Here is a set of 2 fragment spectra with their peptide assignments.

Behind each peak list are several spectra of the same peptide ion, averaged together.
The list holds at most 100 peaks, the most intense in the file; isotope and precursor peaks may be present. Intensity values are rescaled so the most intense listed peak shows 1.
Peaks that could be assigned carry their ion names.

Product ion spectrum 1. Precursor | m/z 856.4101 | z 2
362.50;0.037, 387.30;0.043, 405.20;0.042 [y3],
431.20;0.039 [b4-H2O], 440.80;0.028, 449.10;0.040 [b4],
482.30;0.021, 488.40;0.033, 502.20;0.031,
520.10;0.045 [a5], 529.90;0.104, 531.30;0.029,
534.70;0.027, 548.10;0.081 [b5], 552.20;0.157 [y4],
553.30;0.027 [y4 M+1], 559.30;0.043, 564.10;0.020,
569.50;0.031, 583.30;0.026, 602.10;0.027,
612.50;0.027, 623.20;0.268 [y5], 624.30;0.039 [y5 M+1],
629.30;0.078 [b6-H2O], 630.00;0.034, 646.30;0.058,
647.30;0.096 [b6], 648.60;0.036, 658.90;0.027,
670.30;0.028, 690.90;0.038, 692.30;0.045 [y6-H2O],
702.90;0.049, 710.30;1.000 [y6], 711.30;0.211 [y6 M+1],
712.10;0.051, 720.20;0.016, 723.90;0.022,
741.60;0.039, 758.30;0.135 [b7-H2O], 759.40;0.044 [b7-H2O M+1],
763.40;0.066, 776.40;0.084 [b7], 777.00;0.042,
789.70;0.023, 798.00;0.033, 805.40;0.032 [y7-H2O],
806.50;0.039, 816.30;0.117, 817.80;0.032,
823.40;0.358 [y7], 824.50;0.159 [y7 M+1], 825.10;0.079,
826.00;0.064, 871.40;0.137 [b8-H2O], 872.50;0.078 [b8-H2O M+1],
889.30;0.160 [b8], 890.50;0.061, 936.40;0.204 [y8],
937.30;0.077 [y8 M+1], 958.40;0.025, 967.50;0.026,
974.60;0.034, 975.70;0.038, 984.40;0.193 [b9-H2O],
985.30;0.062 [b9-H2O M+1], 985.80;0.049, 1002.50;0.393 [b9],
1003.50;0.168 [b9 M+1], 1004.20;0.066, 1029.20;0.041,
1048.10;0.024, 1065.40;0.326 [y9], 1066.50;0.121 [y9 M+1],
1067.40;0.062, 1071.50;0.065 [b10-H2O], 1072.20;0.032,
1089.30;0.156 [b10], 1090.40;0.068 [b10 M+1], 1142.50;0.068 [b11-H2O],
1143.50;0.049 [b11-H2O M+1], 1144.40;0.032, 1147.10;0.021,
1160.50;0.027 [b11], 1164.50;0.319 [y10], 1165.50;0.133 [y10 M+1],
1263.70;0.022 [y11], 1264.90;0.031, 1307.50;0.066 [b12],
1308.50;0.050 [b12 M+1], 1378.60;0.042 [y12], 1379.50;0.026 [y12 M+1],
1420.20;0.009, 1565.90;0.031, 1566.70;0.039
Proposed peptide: SVM(ox)DVVELISAM(ox)EEK
Confidence: 0.99

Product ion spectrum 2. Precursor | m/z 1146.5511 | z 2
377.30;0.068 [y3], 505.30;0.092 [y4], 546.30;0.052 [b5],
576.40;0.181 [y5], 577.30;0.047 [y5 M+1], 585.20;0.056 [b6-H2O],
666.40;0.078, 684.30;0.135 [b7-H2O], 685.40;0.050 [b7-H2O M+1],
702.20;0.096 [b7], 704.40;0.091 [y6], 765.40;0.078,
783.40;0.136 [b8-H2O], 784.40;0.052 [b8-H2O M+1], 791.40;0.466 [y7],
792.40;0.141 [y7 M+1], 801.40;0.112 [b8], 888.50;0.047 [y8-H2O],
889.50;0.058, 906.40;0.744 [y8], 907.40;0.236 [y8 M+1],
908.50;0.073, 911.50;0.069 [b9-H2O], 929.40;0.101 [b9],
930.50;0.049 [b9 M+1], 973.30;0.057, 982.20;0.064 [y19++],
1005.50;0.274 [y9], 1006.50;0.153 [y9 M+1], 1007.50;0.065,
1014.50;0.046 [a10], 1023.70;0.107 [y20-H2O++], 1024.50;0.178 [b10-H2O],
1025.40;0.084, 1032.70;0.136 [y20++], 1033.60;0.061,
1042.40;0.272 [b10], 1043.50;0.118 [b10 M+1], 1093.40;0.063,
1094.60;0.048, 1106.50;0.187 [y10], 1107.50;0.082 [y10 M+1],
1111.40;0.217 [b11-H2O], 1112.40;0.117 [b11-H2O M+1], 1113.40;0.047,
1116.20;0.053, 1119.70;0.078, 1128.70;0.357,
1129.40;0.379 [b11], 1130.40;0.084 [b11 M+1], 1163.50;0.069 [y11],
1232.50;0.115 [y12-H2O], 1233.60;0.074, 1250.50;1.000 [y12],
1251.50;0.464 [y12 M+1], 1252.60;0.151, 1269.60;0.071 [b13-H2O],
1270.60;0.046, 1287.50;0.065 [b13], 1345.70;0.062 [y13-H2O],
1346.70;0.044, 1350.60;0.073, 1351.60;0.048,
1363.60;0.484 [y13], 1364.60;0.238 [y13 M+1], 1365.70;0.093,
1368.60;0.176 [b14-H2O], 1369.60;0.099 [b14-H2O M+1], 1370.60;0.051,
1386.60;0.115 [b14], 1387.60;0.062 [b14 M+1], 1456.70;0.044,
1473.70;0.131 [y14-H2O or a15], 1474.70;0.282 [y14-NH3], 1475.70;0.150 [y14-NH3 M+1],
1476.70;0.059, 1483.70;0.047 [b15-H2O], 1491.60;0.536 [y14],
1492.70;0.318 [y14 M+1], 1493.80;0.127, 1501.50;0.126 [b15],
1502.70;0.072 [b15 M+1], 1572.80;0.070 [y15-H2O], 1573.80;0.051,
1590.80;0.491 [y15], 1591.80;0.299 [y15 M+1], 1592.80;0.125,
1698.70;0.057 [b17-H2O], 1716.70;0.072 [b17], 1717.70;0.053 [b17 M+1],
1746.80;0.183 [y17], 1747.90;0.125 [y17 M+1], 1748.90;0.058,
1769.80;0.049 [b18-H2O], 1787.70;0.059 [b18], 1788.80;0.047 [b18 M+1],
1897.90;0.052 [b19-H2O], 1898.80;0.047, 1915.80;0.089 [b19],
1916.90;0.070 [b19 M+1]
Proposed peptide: VETTDGVVQLSGTVDSQAQSDR
Confidence: 0.99

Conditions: This one is from Escherichia coli. Fragment ions were generated by CID. The fragment scans are low resolution (about ±0.5 m/z).